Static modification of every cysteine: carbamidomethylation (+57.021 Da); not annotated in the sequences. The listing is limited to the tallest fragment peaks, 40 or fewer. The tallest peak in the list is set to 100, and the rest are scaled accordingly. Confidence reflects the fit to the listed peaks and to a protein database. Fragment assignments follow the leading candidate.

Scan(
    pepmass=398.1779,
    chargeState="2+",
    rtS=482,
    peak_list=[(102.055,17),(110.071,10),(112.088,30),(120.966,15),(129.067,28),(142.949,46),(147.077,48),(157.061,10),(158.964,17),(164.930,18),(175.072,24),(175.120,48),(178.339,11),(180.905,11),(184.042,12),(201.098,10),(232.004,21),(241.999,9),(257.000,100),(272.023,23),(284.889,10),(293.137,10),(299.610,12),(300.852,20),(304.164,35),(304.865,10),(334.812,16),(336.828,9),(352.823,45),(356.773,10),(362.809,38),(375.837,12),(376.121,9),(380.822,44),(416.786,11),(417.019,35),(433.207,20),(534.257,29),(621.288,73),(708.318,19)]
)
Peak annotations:
m/z 175.120: y1 +R
m/z 304.164: y2 +E
m/z 433.207: y3 +E
m/z 534.257: y4 +T
m/z 621.288: y5 +S
m/z 708.318: y6 +S
m/z 175.072: b2 +SS
m/z 157.061: b2-H2O
m/z 147.077: a2
m/z 102.055: immonium E
m/z 112.088: immonium R-NH3
Putative IDs:
  SSSTEER 0.99
Formula: C29H50N10O16
Monoisotopic mass: 794.3406 Da
Intensity explained: 36%
Backbone bonds with an ion: 6 of 6
Observed mass: 794.341 Da
Residues the ladder does not order: none

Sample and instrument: Taxonomy: Homo sapiens. The protease used was trypsin. The instrument was Orbitrap Fusion Lumos.